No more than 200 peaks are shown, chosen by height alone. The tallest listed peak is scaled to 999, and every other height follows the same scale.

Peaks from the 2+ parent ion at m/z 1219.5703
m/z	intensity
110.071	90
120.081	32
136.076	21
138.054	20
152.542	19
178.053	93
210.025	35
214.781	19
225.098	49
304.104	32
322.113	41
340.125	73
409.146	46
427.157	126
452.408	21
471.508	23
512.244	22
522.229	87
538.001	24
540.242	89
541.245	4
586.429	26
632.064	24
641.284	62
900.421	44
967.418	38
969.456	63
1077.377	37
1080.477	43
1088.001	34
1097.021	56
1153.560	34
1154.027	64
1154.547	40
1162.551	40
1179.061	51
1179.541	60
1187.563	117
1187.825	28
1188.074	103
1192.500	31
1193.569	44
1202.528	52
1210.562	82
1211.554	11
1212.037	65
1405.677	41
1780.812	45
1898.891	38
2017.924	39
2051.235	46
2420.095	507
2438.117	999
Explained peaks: 967.42 is y9, 1193.57 is y11, 1898.89 is y17, 340.13 is b3, 427.16 is b4, 540.24 is b5, 641.28 is b6, 969.46 is b9, 900.42 is b16++, 1153.56 is b21++, 1780.81 is y16-NH3, 322.11 is b3-H2O, 409.15 is b4-H2O, 522.23 is b5-H2O, 1088.00 is b20-NH3++, 512.24 is a5, 1187.56 is p-CH4SO++, 1210.56 is p-H2O++, 2438.12 is p, 110.07 is imm. H, 120.08 is imm. F, 541.25 is b5 M+1, 1188.07 is p-CH4SO++ M+1
Leading candidate: DSHSLTTNIM(+15.99)EILRGDFSSANN
Conf.: highly likely, 90%
Precursor mass error: +3.3 ppm
Bond coverage: 9 of 21
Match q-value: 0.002
Species: Homo sapiens
Measured neutral mass: 2437.126 Da

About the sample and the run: Species sampled: Homo sapiens. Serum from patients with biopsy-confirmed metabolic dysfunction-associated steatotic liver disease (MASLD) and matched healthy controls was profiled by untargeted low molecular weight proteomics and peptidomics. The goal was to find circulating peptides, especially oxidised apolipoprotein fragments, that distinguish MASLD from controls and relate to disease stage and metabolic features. Sample details: material: serum. Which protease was used? None; the peptides were measured undigested. The measurements were made on Q Exactive.